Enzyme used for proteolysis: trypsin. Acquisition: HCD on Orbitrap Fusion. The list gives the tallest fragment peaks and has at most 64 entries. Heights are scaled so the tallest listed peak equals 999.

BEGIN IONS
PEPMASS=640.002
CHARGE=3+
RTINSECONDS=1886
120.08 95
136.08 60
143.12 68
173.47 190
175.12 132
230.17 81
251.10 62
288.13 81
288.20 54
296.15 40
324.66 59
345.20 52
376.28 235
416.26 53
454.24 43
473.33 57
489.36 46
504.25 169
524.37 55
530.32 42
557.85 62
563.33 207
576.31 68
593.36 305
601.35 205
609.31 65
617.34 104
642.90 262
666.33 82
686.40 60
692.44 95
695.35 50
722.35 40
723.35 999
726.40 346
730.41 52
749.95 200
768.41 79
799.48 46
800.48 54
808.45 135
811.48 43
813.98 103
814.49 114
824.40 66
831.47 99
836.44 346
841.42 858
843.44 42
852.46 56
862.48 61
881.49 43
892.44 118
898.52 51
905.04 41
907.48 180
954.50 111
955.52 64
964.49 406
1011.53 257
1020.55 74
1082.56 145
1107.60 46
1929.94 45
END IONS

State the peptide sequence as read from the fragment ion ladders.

At charge 3+, a precursor m/z of 640.002 gives a neutral mass of 1916.984 Da.

Starting from water plus a proton (19.018), the y series reads from the C-terminus:
y1 175.12: +156.10 = R
y2 288.20: +113.08 = L/I
y3 416.26: +128.06 = Q
y4 563.33: +147.07 = F
y5 726.40: +163.07 = Y
y6 841.42: +115.02 = maybe D
y7 954.50: +113.08 = L/I
y8 1011.53: +57.03 = G
y9 1082.56: +71.03 = A
Remaining mass between the last y ion and MH+: 835.43 = unidentified residues

b series, read from the N-terminus, starting from a proton (1.007):
b1 345.20: +344.19 = D with the terminal +229.16
b3 609.31: +264.11 = tentatively T + Y, order unknown
b4 666.33: +57.02 = G
b5 723.35: +57.02 = G
b6 836.44: +113.09 = L/I
b7 907.48: +71.04 = A
b8 964.49: +57.01 = G

Reading, N- to C-terminus: (tmt)-D<gap 264.11>GGLAGL<gap 115.02>YFQLR (unresolved stretches are given as masses). L stands for leucine or isoleucine, which have the same mass.

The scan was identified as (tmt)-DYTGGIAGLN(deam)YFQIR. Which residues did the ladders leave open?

264.11 = YT (calculated 264.111)
115.02 = N(deam) (calculated 115.027)
Total: 1916.984 Da calculated, 1916.984 Da from the precursor.

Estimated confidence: 99%
Annotated peaks: 175.12 y1, 288.20 y2, 416.26 y3, 563.33 y4, 726.40 y5, 841.42 y6, 954.50 y7, 1011.53 y8, 1082.56 y9, 345.20 b1, 609.31 b3, 666.33 b4, 723.35 b5, 836.44 b6, 907.48 b7, 964.49 b8, 824.40 y6-NH3, 695.35 a5, 808.45 a6, 120.08 imm F, 136.08 imm Y, 230.17 cleaved tag